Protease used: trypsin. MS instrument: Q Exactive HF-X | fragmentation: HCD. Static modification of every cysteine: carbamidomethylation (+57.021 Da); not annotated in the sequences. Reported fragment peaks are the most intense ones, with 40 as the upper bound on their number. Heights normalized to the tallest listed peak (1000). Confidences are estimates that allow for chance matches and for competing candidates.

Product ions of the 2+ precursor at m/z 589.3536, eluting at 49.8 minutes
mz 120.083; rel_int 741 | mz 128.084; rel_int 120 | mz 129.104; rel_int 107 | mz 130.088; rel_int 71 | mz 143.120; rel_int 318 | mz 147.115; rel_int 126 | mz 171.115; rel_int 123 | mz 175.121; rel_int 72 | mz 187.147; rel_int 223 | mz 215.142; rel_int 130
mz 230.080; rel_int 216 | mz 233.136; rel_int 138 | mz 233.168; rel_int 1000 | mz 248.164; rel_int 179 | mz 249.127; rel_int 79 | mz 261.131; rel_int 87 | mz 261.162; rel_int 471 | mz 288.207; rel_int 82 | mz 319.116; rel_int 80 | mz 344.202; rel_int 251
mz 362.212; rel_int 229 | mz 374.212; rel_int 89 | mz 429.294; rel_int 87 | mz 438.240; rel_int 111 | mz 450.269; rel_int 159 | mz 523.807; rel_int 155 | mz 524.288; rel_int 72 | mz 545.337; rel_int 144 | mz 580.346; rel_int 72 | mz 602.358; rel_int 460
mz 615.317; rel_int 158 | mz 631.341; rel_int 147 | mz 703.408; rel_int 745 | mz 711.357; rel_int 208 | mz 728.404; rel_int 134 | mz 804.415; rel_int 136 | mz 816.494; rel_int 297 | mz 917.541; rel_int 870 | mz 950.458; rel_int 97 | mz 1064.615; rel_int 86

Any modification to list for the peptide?
Negative.

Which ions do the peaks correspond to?
120.083 immonium F | 129.104 y1-H2O | 130.088 y1-NH3 | 147.115 y1 | 187.147 int. TL-CO | 215.142 int. TL | 233.168 a2 | 248.164 y2 | 249.127 int. FT | 261.162 b2 | 344.202 b3-H2O | 362.212 b3 | 450.269 y9-H2O^2 | 523.807 y10-H2O^2 | 545.337 y5 | 580.346 p-H2O^2 | 602.358 y6 | 703.408 y7 | 816.494 y8 | 917.541 y9 | 1064.615 y10

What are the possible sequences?
#1 LFTLTGPTVTK (confident)

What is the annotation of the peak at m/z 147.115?
m/z 147.115 is y1: the last residue (K), charge 1+.